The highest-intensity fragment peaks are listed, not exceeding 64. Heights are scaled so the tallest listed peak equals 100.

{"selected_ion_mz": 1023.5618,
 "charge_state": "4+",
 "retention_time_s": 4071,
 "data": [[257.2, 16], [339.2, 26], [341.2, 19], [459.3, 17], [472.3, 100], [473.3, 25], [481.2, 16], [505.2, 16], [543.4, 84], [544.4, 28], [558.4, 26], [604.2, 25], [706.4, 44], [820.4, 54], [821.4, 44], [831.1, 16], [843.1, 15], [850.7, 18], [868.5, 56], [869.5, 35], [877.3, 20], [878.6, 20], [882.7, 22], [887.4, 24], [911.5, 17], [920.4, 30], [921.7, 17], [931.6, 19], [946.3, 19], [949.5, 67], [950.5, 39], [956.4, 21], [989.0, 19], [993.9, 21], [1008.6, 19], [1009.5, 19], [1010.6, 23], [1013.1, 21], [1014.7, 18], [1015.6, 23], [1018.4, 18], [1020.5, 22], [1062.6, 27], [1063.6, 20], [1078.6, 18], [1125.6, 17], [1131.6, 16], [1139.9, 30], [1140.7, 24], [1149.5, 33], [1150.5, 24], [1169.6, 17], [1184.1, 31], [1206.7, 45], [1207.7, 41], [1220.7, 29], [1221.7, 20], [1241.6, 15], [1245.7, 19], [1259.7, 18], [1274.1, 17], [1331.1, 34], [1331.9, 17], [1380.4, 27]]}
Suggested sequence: VKTSAAPGGVPLQPQDLEFTKLPNGLVIASLENYAPLSR (high, 90%)
Chemical formula: C185H300N48O56
Explained intensity: 54%
Source protein: Cytochrome b-c1 complex subunit 2, mitochondrial (Uqcrc2, Q9DB77)
Protein's organism: Mus musculus
Order not shown by the fragments: V1-A6, P7-V10, P11-Q13, P14-Q15, D16-L22, P23-V27, P36-R39
Explained peaks: y(4) = 472.3; y(4) M+1 = 473.3; y(5) = 543.4; y(5) M+1 = 544.4; b(6) = 558.4; b(13)++ = 604.2; y(6) = 706.4; y(7) = 820.4; b(10) = 868.5; b(10) M+1 = 869.5; b(27)+++ = 920.4; y(8) = 949.5; y(8) M+1 = 950.5; y(9) = 1062.6; y(9) M+1 = 1063.6; b(12) or y(20)++ = 1078.6; b(22)++ = 1139.9; y(10) = 1149.5; y(10) M+1 = 1150.5; b(13) = 1206.7; b(13) M+1 = 1207.7; y(11) = 1220.7; y(11) M+1 = 1221.7; y(24)++ = 1331.1

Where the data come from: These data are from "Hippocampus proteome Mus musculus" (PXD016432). Sample species: Mus musculus. Digestion protease: trypsin. The instrument was Orbitrap Fusion ETD, and the fragmentation method was HCD. Fragments were measured at unit resolution, so match them within 0.5 m/z.